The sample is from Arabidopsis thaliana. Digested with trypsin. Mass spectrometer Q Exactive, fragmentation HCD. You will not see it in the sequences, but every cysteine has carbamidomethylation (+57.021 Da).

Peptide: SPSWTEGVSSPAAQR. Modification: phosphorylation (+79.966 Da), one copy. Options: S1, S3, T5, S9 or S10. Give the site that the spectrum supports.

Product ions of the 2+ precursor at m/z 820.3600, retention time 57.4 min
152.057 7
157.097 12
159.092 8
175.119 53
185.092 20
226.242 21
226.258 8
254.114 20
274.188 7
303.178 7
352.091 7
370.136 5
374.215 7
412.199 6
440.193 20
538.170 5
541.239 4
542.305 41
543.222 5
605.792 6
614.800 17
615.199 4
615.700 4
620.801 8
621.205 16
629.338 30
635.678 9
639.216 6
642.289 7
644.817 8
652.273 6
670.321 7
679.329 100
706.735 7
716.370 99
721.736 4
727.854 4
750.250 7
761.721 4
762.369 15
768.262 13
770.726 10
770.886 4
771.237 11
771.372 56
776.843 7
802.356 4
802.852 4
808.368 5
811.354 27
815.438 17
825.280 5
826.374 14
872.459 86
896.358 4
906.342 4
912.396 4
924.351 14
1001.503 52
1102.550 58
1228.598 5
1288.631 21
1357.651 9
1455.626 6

On the basis of b2 at 185.092, y14²⁺ at 776.843 and y13 at 1455.626, the site that fits is S3, not S1. Judged by y12²⁺ at 644.817, y11 at 1102.550 and y12 at 1288.631, the fit is to S3 and not to T5. S3, not S9, is consistent with y7 at 716.370, y9 at 872.459 and y11 at 1102.550. S3 bears the modification, and the peptide is SPS[Phospho]WTEGVSSPAAQR.

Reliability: firm
What each peak is:
- 157.097: a2
- 159.092: Imm-W
- 175.119: y1
- 185.092: b2
- 254.114: b3-H3PO4
- 303.178: y2
- 352.091: b3
- 374.215: y3
- 440.193: b4-H3PO4
- 538.170: b4
- 541.239: b5-H3PO4
- 542.305: y5
- 621.205: b5-H2O
- 629.338: y6
- 639.216: b5
- 644.817: y12²⁺
- 679.329: y13-H3PO4²⁺
- 716.370: y7
- 727.854: y14-H3PO4²⁺
- 750.250: b6-H2O
- 768.262: b6
- 771.372: p-H3PO4²⁺
- 776.843: y14²⁺
- 811.354: p-H2O²⁺
- 815.438: y8
- 825.280: b7
- 826.374: b8-H3PO4
- 872.459: y9
- 896.358: a8
- 906.342: b8-H2O
- 924.351: b8
- 1001.503: y10
- 1102.550: y11
- 1288.631: y12
- 1357.651: y13-H3PO4
- 1455.626: y13